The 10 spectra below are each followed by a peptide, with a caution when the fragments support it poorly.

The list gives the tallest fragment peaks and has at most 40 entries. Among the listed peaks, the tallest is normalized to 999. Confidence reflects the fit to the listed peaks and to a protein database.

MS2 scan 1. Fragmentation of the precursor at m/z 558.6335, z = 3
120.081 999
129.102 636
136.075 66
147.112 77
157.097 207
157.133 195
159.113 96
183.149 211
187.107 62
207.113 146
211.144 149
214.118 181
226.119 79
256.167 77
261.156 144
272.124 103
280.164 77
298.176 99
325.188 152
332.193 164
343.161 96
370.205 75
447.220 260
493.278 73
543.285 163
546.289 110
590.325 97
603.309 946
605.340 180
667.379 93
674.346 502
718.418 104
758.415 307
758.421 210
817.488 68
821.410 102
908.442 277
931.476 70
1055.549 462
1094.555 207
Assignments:
| m/z | ion |
|---|---|
| 147.112 | y1+ +K |
| 261.156 | y2+ +N |
| 332.193 | y3+ +A |
| 447.220 | y4+ +D |
| 546.289 | y5+ +V |
| 603.309 | y6+ +G |
| 674.346 | y7+ +A |
| 821.410 | y8+ +F |
| 908.442 | y9+ +S |
| 1094.555 | y11+ +SV |
| 157.097 | b2+ +GV |
| 256.167 | b3+ +V |
| 370.205 | b4+ +N |
| 667.379 | b7+ +PIS |
| 129.102 | a2+ |
| 159.113 | internal SV-CO |
| 183.149 | internal PI-CO |
| 187.107 | internal SV |
| 211.144 | internal PI |
| 214.118 | internal VN |
| 272.124 | internal GVD |
| 280.164 | internal PIS-H2O |
| 298.176 | internal PIS |
| 325.188 | internal NPI |
| 343.161 | internal AGVD |
| 120.081 | immonium F |
Rank 1: GVVNPISVSFAGVDANK - near certain, 99%
Chemical formula: C74H120N20O24

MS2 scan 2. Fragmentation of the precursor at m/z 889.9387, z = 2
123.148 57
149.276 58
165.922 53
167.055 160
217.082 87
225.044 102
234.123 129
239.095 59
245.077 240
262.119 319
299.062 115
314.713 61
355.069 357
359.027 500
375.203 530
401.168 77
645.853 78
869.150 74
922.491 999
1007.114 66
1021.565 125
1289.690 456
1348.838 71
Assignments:
| m/z | ion |
|---|---|
| 922.491 | y8+ |
| 1021.565 | y9+ +V |
| 245.077 | b2+ +DE |
| 217.082 | a2+ |
| 401.168 | internal LGDD |
Rank 1: DELGDDLVPDYITSVK - toss-up, 60%; or another sequence or form - toss-up, 40%

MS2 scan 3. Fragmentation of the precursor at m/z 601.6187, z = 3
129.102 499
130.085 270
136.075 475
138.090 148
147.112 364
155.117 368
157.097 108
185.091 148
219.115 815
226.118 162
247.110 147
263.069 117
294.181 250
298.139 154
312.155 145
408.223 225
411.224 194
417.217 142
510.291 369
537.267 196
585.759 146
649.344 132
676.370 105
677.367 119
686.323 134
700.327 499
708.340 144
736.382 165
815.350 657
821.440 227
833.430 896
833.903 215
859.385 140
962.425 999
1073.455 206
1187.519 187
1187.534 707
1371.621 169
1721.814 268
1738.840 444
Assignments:
| m/z | ion |
|---|---|
| 147.112 | y1+ +K |
| 294.181 | y2+ +F |
| 408.223 | y3+ +N |
| 537.267 | y4+ +E |
| 700.327 | y5+ +Y |
| 815.350 | y6+ +D |
| 962.425 | y7+ +F |
| 1187.534 | y9+ +PQ |
| 1371.621 | y11+ +PS |
| 247.110 | b2+ +M[Oxidation]V |
| 129.102 | y1-H2O+ |
| 130.085 | y1-NH3+ |
| 1073.455 | y8-NH3+ |
| 585.759 | y9-NH3++ |
| 219.115 | a2+ |
| 157.097 | internal VG |
| 185.091 | internal PS |
| 226.118 | internal PQ |
| 136.075 | immonium Y |
Rank 1: M[Oxidation]VGKPSPQFDYENFK - near certain, 99%
Chemical formula: C82H119N19O25S | Protein match: Thiol-disulfide isomerase or thioredoxin (SAMN05444388_101701, A0A1M5H5D7) | Position in protein: 189-203 | Organism: Flavobacterium johnsoniae

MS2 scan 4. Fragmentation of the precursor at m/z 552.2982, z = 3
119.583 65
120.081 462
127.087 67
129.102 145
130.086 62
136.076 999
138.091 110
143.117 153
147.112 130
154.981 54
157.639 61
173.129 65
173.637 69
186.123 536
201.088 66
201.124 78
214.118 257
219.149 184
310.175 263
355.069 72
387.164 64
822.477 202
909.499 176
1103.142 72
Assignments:
| m/z | ion |
|---|---|
| 147.112 | y1+ +K |
| 310.175 | y2+ +Y |
| 909.499 | y9+ |
| 214.118 | b2+ +NV |
| 129.102 | y1-H2O+ |
| 130.086 | y1-NH3+ |
| 186.123 | a2+ |
| 173.129 | internal SI-CO |
| 201.124 | internal SI |
| 136.076 | immonium Y |
Rank 1: NVIAANYSGGSIVVYK - very likely, 90%
Chemical formula: C75H119N19O23 | Protein match: 6-phosphogluconolactonase (SAMN05444388_105195, A0A1M5P155) | Position in protein: 121-136 | Organism: Flavobacterium johnsoniae

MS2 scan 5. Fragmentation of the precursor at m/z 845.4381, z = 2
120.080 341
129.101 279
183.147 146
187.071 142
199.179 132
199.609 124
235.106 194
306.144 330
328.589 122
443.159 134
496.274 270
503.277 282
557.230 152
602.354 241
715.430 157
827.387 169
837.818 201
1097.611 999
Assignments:
| m/z | ion |
|---|---|
| 503.277 | y4+ |
| 602.354 | y5+ +V |
| 715.430 | y6+ +L |
| 129.101 | y1-H2O+ |
| 306.144 | a3+ |
| 120.080 | immonium F |
Rank 1: [Acetyl]-GFSNVEALDLVLQDK - toss-up, 60%; or another sequence or form - toss-up, 40%

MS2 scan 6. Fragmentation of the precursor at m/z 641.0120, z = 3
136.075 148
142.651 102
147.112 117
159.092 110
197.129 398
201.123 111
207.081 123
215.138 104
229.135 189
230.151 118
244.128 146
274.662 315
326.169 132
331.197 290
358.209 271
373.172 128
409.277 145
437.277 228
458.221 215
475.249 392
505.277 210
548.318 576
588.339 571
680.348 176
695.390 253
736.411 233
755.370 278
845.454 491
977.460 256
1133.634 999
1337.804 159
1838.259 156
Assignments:
| m/z | ion |
|---|---|
| 548.318 | y4+ |
| 274.662 | y4++ |
| 695.390 | y5+ +F |
| 1133.634 | y9+ |
| 373.172 | b4+ |
| 244.128 | a3+ |
| 326.169 | internal PEV |
| 358.209 | internal IFP |
| 136.075 | immonium Y |
| 159.092 | immonium W |
Rank 1: DGVTWTKPEVIFPIYR - very likely, 90%
Chemical formula: C92H137N21O24 | Protein match: Six-hairpin glycosidase (Fjoh_4086, A5FCH4) | Position in protein: 114-129 | Organism: Flavobacterium johnsoniae

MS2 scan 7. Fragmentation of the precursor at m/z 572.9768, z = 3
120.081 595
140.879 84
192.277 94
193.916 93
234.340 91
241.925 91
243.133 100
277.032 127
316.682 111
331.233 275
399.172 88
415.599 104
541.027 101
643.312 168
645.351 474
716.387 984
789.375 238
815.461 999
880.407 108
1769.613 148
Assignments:
| m/z | ion |
|---|---|
| 331.233 | y3+ +ALK |
| 645.351 | y6+ +ANE |
| 716.387 | y7+ +A |
| 815.461 | y8+ +V |
| 243.133 | b2+ +IE |
| 789.375 | b7+ |
| 120.081 | immonium F |
Rank 1: IEEVGNFLVAANEALK - very likely, 90%
Chemical formula: C77H125N19O25

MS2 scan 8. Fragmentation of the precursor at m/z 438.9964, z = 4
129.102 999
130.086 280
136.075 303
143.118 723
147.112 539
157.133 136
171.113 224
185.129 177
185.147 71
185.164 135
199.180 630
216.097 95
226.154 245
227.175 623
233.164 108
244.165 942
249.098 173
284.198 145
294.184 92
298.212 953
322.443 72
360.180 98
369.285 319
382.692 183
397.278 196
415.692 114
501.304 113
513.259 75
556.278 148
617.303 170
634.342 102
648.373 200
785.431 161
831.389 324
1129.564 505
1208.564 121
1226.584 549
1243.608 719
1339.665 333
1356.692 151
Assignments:
| m/z | ion |
|---|---|
| 147.112 | y1+ +K |
| 244.165 | y2+ +P |
| 501.304 | y4+ +EK |
| 648.373 | y5+ +F |
| 785.431 | y6+ +H |
| 1129.564 | y9+ +SQE |
| 1243.608 | y10+ +N |
| 1356.692 | y11+ +I |
| 227.175 | b2+ +LL |
| 298.212 | b3+ +A |
| 397.278 | b4+ +V |
| 129.102 | y1-H2O+ |
| 130.086 | y1-NH3+ |
| 226.154 | y2-H2O+ |
| 513.259 | y8-NH3++ |
| 556.278 | y9-H2O++ |
| 1226.584 | y10-NH3+ |
| 1339.665 | y11-NH3+ |
| 199.180 | a2+ |
| 369.285 | a4+ |
| 143.118 | internal AV-CO |
| 157.133 | internal LA-CO |
| 171.113 | internal AV |
| 185.129 | internal LA |
| 216.097 | internal SQ |
| 284.198 | internal LAV |
Rank 1: LLAVINSQEHFEKPK - near certain, 99%
Chemical formula: C80H129N21O23 | Protein match: DUF3298 domain-containing protein (SAMN05444388_101312, A0A1M5G9Z6) | Position in protein: 294-308 | Organism: Flavobacterium johnsoniae

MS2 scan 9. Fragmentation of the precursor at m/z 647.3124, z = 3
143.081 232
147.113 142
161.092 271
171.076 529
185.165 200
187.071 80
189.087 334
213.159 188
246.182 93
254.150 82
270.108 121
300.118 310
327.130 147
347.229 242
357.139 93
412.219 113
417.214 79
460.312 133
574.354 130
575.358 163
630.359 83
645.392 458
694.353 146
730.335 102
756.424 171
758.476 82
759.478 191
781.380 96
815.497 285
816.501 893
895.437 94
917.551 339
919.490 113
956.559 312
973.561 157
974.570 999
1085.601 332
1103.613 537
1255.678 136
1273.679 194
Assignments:
| m/z | ion |
|---|---|
| 694.353 | y6+ |
| 781.380 | y7+ +S |
| 895.437 | y8+ +N |
| 213.159 | b2+ +VL |
| 630.359 | y6-CH4SO+ |
| 185.165 | a2+ |
Rank 1: VLLTGNC[Carbamidomethyl]GETNSGTM[Oxidation]TLR - toss-up, 60%; or another sequence or form - toss-up, 40%

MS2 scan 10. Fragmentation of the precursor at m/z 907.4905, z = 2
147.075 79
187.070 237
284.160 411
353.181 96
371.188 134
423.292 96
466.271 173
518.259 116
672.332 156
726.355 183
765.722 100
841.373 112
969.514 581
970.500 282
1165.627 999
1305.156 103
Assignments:
| m/z | ion |
|---|---|
| 672.332 | y5+ |
| 969.514 | y8+ +PSI |
| 1165.627 | y10+ +PV |
| 284.160 | b3-H2O+ |
| 518.259 | b5-H2O+ |
Rank 1: TSIFSIPVPSITYNFK - toss-up, 60%; or another sequence or form - toss-up, 40%

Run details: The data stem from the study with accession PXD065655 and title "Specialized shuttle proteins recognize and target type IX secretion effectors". Origin (species): Flavobacterium johnsoniae. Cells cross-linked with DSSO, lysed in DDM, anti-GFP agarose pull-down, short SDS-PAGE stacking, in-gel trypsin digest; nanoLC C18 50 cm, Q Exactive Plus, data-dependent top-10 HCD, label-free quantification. The peptides come from proteins digested with trypsin. MS used: Q Exactive Plus. Fragments with a clear isotope pattern were recalculated as singly charged ions.